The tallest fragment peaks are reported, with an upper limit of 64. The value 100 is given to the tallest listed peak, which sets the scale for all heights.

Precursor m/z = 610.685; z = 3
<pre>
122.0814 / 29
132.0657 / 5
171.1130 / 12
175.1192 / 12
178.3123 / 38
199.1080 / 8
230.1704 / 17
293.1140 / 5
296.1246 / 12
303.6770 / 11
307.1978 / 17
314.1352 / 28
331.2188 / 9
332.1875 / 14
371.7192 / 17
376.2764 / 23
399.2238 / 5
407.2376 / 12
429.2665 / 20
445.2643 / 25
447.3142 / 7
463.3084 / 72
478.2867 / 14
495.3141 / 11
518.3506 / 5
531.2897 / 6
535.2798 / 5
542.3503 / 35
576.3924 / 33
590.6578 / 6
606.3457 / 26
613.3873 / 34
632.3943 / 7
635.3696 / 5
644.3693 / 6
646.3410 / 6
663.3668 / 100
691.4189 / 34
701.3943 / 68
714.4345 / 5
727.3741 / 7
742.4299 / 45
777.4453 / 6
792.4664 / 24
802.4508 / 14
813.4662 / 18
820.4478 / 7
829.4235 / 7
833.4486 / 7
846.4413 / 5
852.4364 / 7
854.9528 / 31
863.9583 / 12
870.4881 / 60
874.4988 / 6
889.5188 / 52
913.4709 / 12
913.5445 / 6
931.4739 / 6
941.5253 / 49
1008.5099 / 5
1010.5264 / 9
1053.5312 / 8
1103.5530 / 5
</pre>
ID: [TMT6plex]-AQIAEAGAPTDISK[TMT6plex]
How sure: high
Other contenders: none in contention
Elemental formula: C74[13C]8H138N18[15N]2O26 | Monoisotopic mass: 1829.0300 Da | Intensity explained: 56% | Bond coverage: 12 of 13 | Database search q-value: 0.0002 | Measured neutral mass: 1829.033 Da
What each peak is:
ion	m/z
internal-PT-CO	171.1130
internal-PT	199.1080
intact tag	230.1704
internal-PTD-H2O	296.1246
internal-PTD	314.1352
y1	376.2764
b2	429.2665
y6^2	445.2643
y2	463.3084
b3	542.3503
y3	576.3924
b4	613.3873
y4	691.4189
y12^2	701.3943
a5	714.4345
b5	742.4299
y5	792.4664
b6	813.4662
b7	870.4881
y6	889.5188
b8	941.5253

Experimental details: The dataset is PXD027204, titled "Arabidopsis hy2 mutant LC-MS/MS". The sample derives from Arabidopsis thaliana. Conditions of this sample: strain: Col-4; material: seedlings; genotype: wild type; medium: half-strength Murashige and Skoog, 1% sucrose, agar; fraction: 5. Digest: trypsin. Note that the data were acquired on Orbitrap Fusion Lumos with HCD fragmentation.